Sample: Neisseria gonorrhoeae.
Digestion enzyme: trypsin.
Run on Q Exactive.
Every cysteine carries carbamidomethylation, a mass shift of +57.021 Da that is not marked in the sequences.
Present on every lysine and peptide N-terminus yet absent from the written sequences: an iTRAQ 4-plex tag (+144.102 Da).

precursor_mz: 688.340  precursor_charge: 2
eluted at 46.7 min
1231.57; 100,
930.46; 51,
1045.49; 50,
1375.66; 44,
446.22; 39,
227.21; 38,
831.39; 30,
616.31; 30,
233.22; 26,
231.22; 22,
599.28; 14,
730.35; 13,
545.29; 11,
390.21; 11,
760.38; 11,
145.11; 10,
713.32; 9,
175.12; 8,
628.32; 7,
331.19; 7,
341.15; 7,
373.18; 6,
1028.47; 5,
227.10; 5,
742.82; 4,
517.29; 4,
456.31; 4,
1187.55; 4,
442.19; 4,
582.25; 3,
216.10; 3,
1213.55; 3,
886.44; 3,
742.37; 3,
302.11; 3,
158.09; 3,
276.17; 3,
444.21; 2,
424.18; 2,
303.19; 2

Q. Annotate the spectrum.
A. 930.46 -> y8; 1045.49 -> y9; 446.22 -> b2; 831.39 -> y7; 616.31 -> y5; 599.28 -> y5-NH3; 730.35 -> y6; 545.29 -> b3; 390.21 -> y3; 760.38 -> b5; 145.11 -> tag ion; 713.32 -> y6-NH3; 175.12 -> y1; 628.32 -> b4-H2O; 331.19 -> b1; 341.15 -> int. NPE; 373.18 -> y3-NH3; 1028.47 -> y9-NH3; 227.10 -> int. PE; 517.29 -> a3; 442.19 -> int. TNPE; 216.10 -> int. TN; 742.37 -> b5-H2O; 158.09 -> y1-NH3; 276.17 -> y2; 303.19 -> a1

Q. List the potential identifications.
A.
* WDVTNPENTR	very high

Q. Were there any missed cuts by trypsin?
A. None.

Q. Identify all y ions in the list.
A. y1, y2, y3, y5, y6, y7, y8 and y9.

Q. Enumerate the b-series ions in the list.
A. b1, b2, b3 and b5.